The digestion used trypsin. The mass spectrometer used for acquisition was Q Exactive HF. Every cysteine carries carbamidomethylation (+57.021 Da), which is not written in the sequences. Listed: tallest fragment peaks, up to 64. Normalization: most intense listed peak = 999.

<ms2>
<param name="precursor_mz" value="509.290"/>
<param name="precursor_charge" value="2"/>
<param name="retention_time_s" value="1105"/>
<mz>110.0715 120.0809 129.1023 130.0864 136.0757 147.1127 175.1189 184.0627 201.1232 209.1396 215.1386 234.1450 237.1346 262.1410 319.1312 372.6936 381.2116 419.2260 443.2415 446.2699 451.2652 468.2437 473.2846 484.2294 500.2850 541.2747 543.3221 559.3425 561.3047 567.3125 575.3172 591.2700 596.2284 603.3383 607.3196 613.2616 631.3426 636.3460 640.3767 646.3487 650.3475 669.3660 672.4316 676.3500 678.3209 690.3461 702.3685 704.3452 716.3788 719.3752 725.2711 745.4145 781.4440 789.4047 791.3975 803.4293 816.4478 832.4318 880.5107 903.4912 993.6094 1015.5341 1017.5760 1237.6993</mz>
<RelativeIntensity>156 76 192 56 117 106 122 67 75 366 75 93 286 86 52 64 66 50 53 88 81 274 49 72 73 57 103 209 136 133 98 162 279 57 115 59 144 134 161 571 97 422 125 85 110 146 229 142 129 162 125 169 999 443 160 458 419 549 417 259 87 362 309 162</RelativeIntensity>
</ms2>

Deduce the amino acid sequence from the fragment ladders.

Neutral mass 1016.565 Da (precursor m/z 509.290, 2+).

From the C-terminus, the y series, with water plus one proton (19.018) as its origin:
y1 147.1127: +128.0949 = K
y2 234.1450: +87.0323 = S
y3 381.2116: +147.0666 = F
y4 468.2437: +87.0321 = S
y5 567.3125: +99.0688 = V
y7 781.4440: +214.1315 = perhaps L/I + T (order unknown)
y8 880.5107: +99.0667 = V
From the end of the y ladder to the whole peptide (MH+): 137.06 = H

For the b series, read from the N-terminus and start from a proton (1.007):
b2 237.1346: +236.1273 = perhaps H + V (order unknown)
b4 451.2652: +214.1306 = perhaps L/I + T (order unknown)

Together the steps give HV{214.1306}VSFSK, with each open stretch written as its mass.

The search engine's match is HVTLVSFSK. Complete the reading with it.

214.1306 Da is TL, whose residues add up to 214.132.
Total: 1016.565 Da calculated, 1016.565 Da from the precursor.

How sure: very strong
Matched peaks:
| m/z | ion |
|---|---|
| 147.1127 | y1 |
| 234.1450 | y2 |
| 381.2116 | y3 |
| 468.2437 | y4 |
| 567.3125 | y5 |
| 781.4440 | y7 |
| 880.5107 | y8 |
| 237.1346 | b2 |
| 451.2652 | b4 |
| 129.1023 | y1-H2O |
| 130.0864 | y1-NH3 |
| 209.1396 | a2 |
| 500.2850 | precursor-H2O^2+ |
| 1017.5760 | precursor |
| 110.0715 | immonium H |
| 120.0809 | immonium F |
Apparently also in the isolation window: HVDEDEKLALLDK, charge 3, m/z 508.93; its peaks: y2 262.1410, y5 559.3425, b5 596.2284, y6 672.4316, b6 725.2711